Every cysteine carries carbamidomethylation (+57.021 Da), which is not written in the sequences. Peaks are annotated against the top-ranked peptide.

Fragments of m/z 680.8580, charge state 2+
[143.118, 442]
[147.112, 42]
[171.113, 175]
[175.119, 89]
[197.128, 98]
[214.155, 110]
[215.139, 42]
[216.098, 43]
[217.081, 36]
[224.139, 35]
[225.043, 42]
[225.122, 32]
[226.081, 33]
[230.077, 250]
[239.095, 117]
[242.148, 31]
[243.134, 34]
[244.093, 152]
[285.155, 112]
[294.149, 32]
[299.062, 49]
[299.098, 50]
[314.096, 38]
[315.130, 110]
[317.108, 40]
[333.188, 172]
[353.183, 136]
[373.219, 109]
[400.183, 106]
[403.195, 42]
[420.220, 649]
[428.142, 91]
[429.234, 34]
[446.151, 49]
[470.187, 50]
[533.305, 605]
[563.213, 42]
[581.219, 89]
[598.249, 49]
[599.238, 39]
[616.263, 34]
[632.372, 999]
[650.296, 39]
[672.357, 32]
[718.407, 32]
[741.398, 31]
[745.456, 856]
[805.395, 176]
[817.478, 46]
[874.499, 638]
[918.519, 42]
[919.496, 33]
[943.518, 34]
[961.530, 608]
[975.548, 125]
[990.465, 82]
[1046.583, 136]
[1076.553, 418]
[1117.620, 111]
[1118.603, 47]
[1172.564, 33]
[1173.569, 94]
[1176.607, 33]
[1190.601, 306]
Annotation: {"175.119": "y1", "333.188": "y3", "420.220": "y4", "533.305": "y5", "632.372": "y6", "745.456": "y7", "874.499": "y8", "961.530": "y9", "1076.553": "y10", "1190.601": "y11", "171.113": "b2", "285.155": "b3", "400.183": "b4", "403.195": "y4-NH3", "943.518": "y9-H2O", "1173.569": "y11-NH3", "470.187": "b5-NH3", "598.249": "b6-H2O", "143.118": "a2", "215.139": "internal EI-CO", "217.081": "internal SE", "225.122": "internal EI-H2O", "230.077": "internal ND", "243.134": "internal EI", "299.098": "internal NDS-H2O", "317.108": "internal NDS", "429.234": "internal SEIV", "446.151": "internal NDSE"}
Top candidate: GLNDSEIVISGTR (0.99)
PTMs: none; Chemical formula: C56H97N17O22; Calculated mass: 1359.6994 Da; Error: +1.5 ppm; Matched intensity: 74%; Bonds covered: 10 of 12; Protein: UDP-glucose 4-epimerase (capE, Q6MME2); Position in protein: 154-166; Organism: Bdellovibrio bacteriovorus; Observed mass: 1359.701 Da; Residues whose order the peaks leave open: G1-L2, G11-T12

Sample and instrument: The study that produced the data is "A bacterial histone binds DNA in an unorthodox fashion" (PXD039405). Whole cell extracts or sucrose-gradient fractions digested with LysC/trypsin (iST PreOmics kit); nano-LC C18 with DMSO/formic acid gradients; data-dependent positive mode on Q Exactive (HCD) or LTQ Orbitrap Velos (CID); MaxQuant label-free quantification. Recorded for this sample: organism: Bdellovibrio bacteriovorus; material: cells; extract: whole cell extract; method: Q Exactive, HCD, 120 min gradient. Proteins were cut into peptides with trypsin. Fragmentation mode: HCD.